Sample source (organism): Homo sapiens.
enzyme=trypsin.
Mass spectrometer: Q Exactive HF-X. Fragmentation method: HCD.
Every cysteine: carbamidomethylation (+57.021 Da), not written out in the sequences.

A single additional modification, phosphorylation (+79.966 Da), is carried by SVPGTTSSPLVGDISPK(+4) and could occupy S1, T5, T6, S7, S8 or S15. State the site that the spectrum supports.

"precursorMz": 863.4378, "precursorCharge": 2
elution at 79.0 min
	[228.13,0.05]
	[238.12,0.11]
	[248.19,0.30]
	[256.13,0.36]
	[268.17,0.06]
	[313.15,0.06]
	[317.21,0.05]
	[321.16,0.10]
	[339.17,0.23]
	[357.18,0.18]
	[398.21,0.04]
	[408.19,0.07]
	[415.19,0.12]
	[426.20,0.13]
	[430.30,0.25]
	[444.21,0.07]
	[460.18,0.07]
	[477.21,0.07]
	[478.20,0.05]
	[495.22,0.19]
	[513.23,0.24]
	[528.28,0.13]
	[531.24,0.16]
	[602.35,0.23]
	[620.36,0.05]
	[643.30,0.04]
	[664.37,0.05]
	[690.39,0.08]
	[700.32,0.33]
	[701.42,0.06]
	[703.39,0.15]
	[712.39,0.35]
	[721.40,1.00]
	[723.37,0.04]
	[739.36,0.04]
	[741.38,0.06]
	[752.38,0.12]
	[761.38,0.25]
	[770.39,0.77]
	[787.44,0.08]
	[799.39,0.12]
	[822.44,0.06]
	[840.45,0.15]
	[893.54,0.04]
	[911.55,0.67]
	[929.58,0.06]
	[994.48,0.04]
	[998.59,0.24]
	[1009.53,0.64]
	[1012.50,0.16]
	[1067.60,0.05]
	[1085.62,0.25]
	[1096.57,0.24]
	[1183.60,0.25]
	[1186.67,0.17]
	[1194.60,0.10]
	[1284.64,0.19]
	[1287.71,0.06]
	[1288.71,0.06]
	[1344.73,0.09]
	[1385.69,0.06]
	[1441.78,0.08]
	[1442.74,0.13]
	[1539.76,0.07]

The modification is placed on S15, which gives SVPGTTSSPLVGDIS(ph)PK(+4). Ion evidence (y4 at 528.28, y6 at 700.32 and y9 at 1009.53) fits S15, not S8. Judged by y6 at 700.32, y9 at 1009.53 and y10 at 1096.57, the fit is to S15 and not to S7. Compatible with y6 at 700.32, y9 at 1009.53 and y11 at 1183.60: S15. Not compatible: T6.

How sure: confident
Ions assigned: 721.40: y15-H3PO4^2+; 770.39: y15^2+; 911.55: y9-H3PO4; 1009.53: y9; 256.13: internal-PGT; 700.32: y6; 248.19: y2; 1183.60: y11; 430.30: y4-H3PO4; 761.38: y15-H2O^2+; 1085.62: y11-H3PO4; 998.59: y10-H3PO4; 1096.57: y10; 602.35: y6-H3PO4; 1284.64: y12; 357.18: internal-PGTT; 1186.67: y12-H3PO4; 531.24: internal-PGTTSS; 528.28: y4; 799.39: y7; 415.19: y3; 238.12: internal-PGT-H2O; 1344.73: y14-H3PO4; 1441.78: y15-H3PO4; 1539.76: y15; 444.21: internal-PGTTS; 1288.71: y13-H3PO4 isotope; 1287.71: y13-H3PO4; 701.42: y7-H3PO4; 1385.69: y13; 317.21: y3-H3PO4; 643.30: y5